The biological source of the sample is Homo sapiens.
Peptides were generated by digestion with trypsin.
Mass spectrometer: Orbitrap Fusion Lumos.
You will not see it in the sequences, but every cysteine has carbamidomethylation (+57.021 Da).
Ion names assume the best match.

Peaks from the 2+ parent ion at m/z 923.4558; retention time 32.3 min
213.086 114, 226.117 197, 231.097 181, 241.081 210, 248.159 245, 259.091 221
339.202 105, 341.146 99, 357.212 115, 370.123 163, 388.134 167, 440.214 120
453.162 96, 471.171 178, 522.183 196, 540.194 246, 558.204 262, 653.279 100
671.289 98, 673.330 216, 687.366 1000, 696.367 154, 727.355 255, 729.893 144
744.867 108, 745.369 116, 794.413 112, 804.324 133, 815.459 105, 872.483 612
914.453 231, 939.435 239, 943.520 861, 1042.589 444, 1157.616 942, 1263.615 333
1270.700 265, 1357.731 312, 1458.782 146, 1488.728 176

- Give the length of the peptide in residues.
  It contains 17 residues.

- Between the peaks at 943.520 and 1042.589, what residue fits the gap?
  Measured gap 99.069 versus residue mass 99.068: a match to valine (V).

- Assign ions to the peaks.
  y6 687.366; y11 1157.616; y9 943.520; y8 872.483; y10 1042.589; y13 1357.731; y12 1270.700; b5-H2O 558.204; y2 248.159; parent-H2O 2+ 914.453; b2 259.091; b2-H2O 241.081; a2 231.097; b4-H2O 471.171; b3 388.134; b3-H2O 370.123; y14 1458.782; y14 2+ 729.893; b7 804.324; internal PNEV 440.214; y15 2+ 794.413; y7 815.459; internal PNE 341.146; b6-H2O 671.289

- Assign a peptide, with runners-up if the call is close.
  EEETSIDVAGKPNEVTK
ID confidence: 99%

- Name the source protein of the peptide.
  Monocarboxylate transporter 1 (SLC16A1, P53985), residues 463 to 479.

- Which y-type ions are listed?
  y2, y6, y7, y8, y9, y10, y11, y12, y13, y14 and y15.